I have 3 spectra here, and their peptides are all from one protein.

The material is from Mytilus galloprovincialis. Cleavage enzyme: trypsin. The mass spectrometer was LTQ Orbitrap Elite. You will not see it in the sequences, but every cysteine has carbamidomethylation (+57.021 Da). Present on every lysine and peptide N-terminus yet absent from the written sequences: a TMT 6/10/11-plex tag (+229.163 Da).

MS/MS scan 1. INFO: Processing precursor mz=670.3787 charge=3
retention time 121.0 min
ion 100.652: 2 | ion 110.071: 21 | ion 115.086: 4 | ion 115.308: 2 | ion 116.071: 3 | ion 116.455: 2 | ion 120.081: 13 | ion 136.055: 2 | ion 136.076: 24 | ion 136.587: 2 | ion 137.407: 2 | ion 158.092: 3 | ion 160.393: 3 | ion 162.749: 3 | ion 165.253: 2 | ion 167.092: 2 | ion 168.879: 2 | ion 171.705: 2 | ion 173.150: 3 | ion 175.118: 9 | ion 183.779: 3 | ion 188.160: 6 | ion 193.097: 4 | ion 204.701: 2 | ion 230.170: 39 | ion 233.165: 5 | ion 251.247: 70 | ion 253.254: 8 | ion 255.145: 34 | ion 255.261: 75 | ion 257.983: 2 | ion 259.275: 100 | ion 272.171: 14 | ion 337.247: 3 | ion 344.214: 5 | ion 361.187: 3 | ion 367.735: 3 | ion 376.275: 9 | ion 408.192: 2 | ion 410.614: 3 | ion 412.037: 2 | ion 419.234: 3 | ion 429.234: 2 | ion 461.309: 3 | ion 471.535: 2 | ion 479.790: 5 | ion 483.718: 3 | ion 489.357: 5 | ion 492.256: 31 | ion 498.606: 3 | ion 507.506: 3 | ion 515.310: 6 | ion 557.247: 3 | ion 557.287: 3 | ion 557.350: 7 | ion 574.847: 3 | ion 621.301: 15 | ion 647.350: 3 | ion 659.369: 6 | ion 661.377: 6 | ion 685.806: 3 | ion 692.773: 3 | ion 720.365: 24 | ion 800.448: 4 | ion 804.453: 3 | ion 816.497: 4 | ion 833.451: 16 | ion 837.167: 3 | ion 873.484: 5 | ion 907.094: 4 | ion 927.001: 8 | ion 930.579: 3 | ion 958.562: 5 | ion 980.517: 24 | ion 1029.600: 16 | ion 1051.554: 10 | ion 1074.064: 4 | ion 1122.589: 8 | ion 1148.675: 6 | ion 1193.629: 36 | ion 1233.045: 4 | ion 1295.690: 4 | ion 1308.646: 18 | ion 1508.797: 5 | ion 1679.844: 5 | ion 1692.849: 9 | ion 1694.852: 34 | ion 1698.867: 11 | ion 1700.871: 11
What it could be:
#1 NKDAAAFIVEGYPR [confident, 99%]
Interpreted peaks: 230.170 [tag ion]; 1193.629 [y11+]; 255.145 [y2-NH3+]; 492.256 [y4+]; 136.076 [Y immonium]; 980.517 [y8+]; 720.365 [y6+]; 1308.646 [y12+]; 1029.600 [b6+]; 833.451 [y7+]; 621.301 [y5+]; 272.171 [y2+]; 120.081 [F immonium]; 1051.554 [y9+]; 175.118 [y1+]; 1122.589 [y10+]; 515.310 [b6++]; 344.214 [b1+]; 479.790 [b5++]; 958.562 [b5+]; 816.497 [b3+]; 930.579 [a5+]; 158.092 [y1-NH3+]; 361.187 [int. AAAF]

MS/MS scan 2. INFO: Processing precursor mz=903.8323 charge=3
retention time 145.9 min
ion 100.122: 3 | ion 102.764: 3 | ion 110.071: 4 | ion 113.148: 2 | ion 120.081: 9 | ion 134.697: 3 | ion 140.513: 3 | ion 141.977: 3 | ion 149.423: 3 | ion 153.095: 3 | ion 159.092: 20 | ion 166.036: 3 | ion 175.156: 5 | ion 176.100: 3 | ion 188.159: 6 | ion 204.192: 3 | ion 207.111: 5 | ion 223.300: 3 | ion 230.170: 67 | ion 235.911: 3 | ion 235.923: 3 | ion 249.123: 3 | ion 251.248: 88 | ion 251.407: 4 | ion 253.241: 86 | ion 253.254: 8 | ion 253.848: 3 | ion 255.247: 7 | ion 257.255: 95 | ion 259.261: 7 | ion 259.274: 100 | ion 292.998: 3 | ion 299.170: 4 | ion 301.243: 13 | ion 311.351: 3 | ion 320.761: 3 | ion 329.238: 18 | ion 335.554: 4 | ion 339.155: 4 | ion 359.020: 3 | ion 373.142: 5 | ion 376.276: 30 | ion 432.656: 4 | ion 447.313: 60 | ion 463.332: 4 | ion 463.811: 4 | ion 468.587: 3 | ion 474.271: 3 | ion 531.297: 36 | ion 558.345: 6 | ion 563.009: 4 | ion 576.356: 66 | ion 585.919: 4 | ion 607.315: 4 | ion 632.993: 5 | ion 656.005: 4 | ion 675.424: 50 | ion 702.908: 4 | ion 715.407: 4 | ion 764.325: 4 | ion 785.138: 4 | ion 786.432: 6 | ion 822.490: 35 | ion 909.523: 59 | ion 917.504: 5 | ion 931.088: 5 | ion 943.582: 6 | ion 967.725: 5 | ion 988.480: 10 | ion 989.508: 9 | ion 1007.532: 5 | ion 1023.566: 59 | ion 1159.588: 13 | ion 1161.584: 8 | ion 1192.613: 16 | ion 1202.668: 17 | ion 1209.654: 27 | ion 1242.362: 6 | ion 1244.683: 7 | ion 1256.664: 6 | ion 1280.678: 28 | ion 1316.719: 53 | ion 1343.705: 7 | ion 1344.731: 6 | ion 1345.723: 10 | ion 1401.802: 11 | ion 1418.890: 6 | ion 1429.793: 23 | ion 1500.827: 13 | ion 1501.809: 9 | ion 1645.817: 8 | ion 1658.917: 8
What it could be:
#1 VSDKGQENLAWNSFVEAK [confident, 99%]
Interpreted peaks: 230.170 [tag ion]; 576.356 [y3+]; 447.313 [y2+]; 909.523 [y6+]; 1023.566 [y7+]; 1316.719 [b8+]; 675.424 [y4+]; 531.297 [b3+]; 822.490 [y5+]; 376.276 [y1+]; 1280.678 [y9+]; 1209.654 [y8+]; 1429.793 [b9+]; 159.092 [W immonium]; 329.238 [b1+]; 1202.668 [b7+]; 1192.613 [y8-NH3+]; 301.243 [a1+]; 1500.827 [b10+]; 1401.802 [a9+]; 120.081 [F immonium]; 558.345 [y3-H2O+]; 715.407 [b9++]; 299.170 [int. NLA]

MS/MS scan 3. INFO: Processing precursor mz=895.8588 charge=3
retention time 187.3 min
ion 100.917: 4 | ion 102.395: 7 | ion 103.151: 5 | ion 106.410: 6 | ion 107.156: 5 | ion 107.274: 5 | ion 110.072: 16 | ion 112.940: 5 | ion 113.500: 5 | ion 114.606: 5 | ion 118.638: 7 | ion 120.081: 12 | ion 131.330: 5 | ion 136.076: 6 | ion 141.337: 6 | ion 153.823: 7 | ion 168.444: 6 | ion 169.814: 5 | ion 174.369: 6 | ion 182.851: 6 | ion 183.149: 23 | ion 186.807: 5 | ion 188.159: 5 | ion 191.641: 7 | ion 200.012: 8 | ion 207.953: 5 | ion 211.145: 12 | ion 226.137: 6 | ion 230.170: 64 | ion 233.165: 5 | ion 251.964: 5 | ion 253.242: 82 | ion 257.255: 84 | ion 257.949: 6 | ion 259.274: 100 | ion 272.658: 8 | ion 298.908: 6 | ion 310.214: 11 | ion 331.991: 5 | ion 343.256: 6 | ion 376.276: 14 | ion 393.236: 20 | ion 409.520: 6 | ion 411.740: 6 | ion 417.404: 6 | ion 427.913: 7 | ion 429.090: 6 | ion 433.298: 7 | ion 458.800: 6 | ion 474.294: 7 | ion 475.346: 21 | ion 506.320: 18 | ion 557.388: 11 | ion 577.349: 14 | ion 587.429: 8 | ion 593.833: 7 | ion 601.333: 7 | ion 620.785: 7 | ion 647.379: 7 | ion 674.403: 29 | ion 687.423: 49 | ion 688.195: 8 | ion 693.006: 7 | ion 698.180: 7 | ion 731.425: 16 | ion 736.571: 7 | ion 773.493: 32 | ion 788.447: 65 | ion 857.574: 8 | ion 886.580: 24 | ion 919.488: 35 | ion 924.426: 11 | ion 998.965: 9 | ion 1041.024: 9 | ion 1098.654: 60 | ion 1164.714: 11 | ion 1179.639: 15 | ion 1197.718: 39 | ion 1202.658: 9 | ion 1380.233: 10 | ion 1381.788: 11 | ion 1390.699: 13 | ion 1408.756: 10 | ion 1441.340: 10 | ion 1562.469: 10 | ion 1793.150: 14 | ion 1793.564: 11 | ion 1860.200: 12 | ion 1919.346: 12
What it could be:
#1 KADIPDVPIVFIMGGPGSGK [confident, 99%]
Interpreted peaks: 788.447 [y7+]; 230.170 [tag ion]; 1098.654 [b6+]; 1197.718 [b7+]; 919.488 [y8+]; 773.493 [b3+]; 674.403 [y5+]; 886.580 [b4+]; 731.425 [y6+]; 1179.639 [y10+]; 577.349 [y4+]; 376.276 [y1+]; 120.081 [F immonium]; 310.214 [int. VPI]; 587.429 [b1+]; 433.298 [y2+]

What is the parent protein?
adenylate kinase (MGAL_10B065799, A0A8B6BEU5).

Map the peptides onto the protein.
VSDKGQENLAWNSFVEAK (45-62), KADIPDVPIVFIMGGPGSGK (181-200), NKDAAAFIVEGYPR (526-539).

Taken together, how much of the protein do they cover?
Coverage: 52 of 1080 residues, 5%.